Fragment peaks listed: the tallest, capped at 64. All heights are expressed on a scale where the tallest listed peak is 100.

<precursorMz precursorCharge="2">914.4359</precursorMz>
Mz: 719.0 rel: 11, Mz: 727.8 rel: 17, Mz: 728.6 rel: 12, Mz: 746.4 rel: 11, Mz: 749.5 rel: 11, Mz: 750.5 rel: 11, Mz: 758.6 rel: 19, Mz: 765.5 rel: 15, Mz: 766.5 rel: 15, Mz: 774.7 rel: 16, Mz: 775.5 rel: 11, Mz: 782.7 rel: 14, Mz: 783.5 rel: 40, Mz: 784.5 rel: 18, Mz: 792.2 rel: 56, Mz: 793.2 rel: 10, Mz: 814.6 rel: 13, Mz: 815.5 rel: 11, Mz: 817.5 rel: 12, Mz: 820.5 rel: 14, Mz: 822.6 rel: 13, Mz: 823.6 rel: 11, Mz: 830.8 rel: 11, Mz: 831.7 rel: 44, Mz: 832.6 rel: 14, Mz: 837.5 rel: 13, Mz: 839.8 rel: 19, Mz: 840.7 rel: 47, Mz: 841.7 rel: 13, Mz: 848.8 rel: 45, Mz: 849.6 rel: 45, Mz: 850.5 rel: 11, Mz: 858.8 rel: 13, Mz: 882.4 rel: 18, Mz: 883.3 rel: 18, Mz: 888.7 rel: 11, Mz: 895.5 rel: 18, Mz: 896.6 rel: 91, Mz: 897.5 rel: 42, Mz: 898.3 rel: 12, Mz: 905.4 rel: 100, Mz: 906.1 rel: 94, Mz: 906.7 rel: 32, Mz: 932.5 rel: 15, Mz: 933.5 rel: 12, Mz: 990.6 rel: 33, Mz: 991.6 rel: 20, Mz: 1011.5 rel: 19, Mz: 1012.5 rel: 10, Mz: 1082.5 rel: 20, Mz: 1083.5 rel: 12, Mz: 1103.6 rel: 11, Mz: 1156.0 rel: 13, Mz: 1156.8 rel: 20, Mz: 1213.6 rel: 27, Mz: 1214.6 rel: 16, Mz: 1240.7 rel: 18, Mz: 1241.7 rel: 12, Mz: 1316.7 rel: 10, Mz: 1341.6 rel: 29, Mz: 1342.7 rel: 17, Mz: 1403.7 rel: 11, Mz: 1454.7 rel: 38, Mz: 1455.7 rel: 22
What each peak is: y_6 746.4; y_7 817.5; y_8 932.5; y_13 1403.7; b_8 783.5; b_9 896.6; b_10 1011.5; b_11 1082.5; b_12 1213.6; b_13 1341.6; b_14 1454.7; b_15++ 792.2; b_8-H2O 765.5; precursor-H2O++ 905.4; b_8 isotope 784.5; b_9 isotope 897.5; b_10 isotope 1012.5; b_11 isotope 1083.5; b_12 isotope 1214.6; b_13 isotope 1342.7; b_14 isotope 1455.7
Interpretation: SSLHPM[+15.9949]GGLN[+0.9840]AMQLQNL
Confidence in the match: very strong
Other contenders: none in contention
Mods: oxidation on M6 and deamidation on N10 | Molecular formula: C76H126N22O26S2 | Share of listed intensity explained: 42% | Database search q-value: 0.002 | Taxon: Homo sapiens | Neutral mass: 1826.857 Da | Stretches of unproven order: S1-H4, P5-G8, N16-L17

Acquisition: Source organism: Homo sapiens. Recorded for this sample: strain: MCF-10A; material: cells, GFP-CELF1 immunoprecipitate gel band; genotype: overexpression of GFP-tagged wild-type CELF1; extract: chymotrypsin digest. Protease: chymotrypsin. The instrument in this experiment was Orbitrap Fusion Lumos; ions were fragmented by CID. Fragment m/z values are accurate only to about 0.5.